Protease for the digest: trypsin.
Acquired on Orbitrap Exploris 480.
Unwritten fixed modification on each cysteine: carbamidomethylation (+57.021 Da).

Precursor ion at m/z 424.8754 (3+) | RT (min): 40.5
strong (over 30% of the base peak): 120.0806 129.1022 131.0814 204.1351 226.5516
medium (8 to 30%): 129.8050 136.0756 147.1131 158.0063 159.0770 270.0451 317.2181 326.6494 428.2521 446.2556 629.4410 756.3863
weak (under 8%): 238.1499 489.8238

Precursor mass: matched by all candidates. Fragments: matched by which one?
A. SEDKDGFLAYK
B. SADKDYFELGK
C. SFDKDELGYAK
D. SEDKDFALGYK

Candidate B. Matching the b and y ions to the spectrum gives 1 for A, 6 for B, 1 for C and 1 for D.

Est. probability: 99%
Peaks accounted for: y1 at 147.11; y2 at 204.14; y3 at 317.22; y4 at 446.26; y6 at 756.39; b2 at 159.08; y1-H2O at 129.10; y4-H2O at 428.25; a2 at 131.08; imm. F at 120.08; imm. Y at 136.08